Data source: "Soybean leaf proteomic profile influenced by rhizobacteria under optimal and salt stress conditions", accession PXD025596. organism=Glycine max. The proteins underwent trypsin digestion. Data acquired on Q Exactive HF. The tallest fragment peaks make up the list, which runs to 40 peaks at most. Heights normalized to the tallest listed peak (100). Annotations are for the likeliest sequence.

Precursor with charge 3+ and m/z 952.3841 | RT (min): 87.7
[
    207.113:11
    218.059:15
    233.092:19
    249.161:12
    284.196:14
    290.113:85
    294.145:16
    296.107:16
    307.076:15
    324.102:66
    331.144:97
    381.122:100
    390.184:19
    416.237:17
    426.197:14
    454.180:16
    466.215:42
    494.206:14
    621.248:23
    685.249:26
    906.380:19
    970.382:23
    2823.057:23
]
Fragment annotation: 284.196 [int. GLL], 294.145 [y2], 296.107 [a2], 324.102 [b2], 331.144 [int. C[Carbamidomethyl]GL], 381.122 [b3], 390.184 [y3-CH4SO], 454.180 [y3], 466.215 [a4], 494.206 [b4], 621.248 [y5-CH4SO], 685.249 [y5], 906.380 [y8-CH4SO], 970.382 [y8]
Interpretation: YC[Carbamidomethyl]GLLYSGC[Carbamidomethyl]PGERPC[Carbamidomethyl]DGLDAC[Carbamidomethyl]C[Carbamidomethyl]M[Oxidation]K (high, 90%)
Precursor error: -0.2 ppm
Share of listed intensity explained: 70%
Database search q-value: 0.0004
Residues the ladder does not order: Y1-C2, L5-D16, G17-D19, A20-C21, M23-K24